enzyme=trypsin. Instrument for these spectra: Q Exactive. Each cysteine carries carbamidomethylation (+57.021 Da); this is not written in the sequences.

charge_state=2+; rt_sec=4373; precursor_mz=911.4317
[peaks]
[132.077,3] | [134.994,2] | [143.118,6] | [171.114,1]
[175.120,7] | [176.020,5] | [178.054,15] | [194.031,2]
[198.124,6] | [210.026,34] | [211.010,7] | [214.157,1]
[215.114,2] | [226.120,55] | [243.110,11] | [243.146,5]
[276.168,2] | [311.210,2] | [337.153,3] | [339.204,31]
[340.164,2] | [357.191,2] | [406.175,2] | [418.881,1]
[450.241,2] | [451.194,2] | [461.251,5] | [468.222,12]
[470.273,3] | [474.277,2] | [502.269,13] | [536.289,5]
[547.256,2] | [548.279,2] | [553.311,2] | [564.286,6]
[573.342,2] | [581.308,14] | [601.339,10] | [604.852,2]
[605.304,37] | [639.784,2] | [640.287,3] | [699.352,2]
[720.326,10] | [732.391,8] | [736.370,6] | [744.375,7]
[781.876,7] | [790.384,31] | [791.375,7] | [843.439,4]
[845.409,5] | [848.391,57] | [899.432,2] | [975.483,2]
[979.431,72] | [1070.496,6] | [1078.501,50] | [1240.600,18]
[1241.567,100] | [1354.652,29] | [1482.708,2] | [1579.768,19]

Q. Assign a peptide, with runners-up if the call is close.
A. GGQPQIYVMGADGSGQTR
Assignment confidence: 99%

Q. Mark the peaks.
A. y1 (175.120), int(QP-CO) (198.124), a3 (215.114), int(QP) (226.120), b3 (243.110), y2 (276.168), int(PQI) (339.204), b4 (340.164), b5-NH3 (451.194), y4 (461.251), b5 (468.222), int(PQIY) (502.269), y5 (548.279), a6 (553.311), b6-NH3 (564.286), b6 (581.308), int(PQIYV) (601.339), y6 (605.304), y7 (720.326), b7 (744.375), y15-NH3++ (781.876), y15++ (790.384), y8 (791.375), b8 (843.439), y16-H2O++ (845.409), y9 (848.391), y10 (979.431), y11 (1078.501), y12 (1241.567), y13 (1354.652), y14 (1482.708), y15 (1579.768)

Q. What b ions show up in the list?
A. b3, b4, b5, b6, b7 and b8.

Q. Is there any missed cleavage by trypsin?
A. No, none.